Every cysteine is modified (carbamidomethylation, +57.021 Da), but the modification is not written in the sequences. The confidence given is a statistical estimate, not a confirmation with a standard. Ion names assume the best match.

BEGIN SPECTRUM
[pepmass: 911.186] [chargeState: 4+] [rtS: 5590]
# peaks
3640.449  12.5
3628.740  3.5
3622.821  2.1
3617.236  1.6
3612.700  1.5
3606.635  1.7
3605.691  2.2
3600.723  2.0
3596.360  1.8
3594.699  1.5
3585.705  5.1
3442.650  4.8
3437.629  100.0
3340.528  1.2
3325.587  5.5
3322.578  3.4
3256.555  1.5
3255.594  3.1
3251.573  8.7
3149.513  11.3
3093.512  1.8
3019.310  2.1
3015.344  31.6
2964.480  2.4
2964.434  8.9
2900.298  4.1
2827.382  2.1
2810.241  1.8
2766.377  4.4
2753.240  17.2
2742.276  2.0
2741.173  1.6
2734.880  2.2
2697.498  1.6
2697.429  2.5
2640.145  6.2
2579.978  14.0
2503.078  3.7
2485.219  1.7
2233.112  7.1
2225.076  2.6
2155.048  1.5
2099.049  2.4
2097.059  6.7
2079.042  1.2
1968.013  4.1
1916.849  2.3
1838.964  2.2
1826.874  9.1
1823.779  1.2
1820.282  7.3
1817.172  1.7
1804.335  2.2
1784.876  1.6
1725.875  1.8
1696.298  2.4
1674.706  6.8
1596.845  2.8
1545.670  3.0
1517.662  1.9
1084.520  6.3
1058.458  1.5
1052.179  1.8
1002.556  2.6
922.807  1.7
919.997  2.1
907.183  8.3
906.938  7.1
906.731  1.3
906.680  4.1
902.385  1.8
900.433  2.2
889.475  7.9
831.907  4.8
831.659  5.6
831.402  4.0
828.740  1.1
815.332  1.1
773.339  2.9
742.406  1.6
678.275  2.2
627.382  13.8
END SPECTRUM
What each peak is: 627.382 y5 | 742.406 y6 +D | 889.475 y7 +F | 1002.556 y8 +I | 1596.845 y13 | 1725.875 y14 +E | 1838.964 y15 +L | 919.997 y15^2 | 1968.013 y16 +E | 2097.059 y17 +E | 828.740 y20^3 +SYH | 2827.382 y23 +ETI | 2964.434 y24 +H | 3093.512 y25 +E | 3251.573 y27 +TG | 1084.520 y27^3 | 3322.578 y28 +A | 831.402 y28^4 | 3437.629 y29 +N[Deamidated] | 678.275 b7 | 815.332 b8 +H | 1545.670 b14 | 773.339 b14^2 | 1674.706 b15 +E | 902.385 b16^2 +E | 1916.849 b17 +L | 2503.078 b22 | 2640.145 b23 +H | 2753.240 b24 +I | 2900.298 b25 +F | 3015.344 b26 +D | 2079.042 y17-H2O | 1058.458 b19-NH3^2 | 1517.662 a14 | 906.680 precursor-H2O^4 | 906.938 precursor-NH3^4 | 831.659 y28^4 iso1 | 831.907 y28^4 iso2 | 907.183 precursor-NH3^4 iso1
Matches:
1) GFN[Deamidated]ATGEHETISYHEELESIQEHIFDPLLER: very likely, 90%
Modified residues: deamidation on N3
Molecular formula: C161H237N41O56
Monoisotopic mass: 3640.6958 Da
Cleavages seen: 17 of 30
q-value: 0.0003
Protein: Uncharacterized protein (A0A6M4B9T0)
Residues: 387-417
Observed mass: 3640.715 Da
Residues whose order the peaks leave open: G1-F2, T5-G6, E9-I11, S12-H14, S19-E22, P27-R31

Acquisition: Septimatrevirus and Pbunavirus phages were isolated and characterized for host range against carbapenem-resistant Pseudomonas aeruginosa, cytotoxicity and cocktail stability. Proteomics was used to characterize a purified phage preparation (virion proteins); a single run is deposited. The peptides result from digestion with trypsin. Measured on timsTOF HT.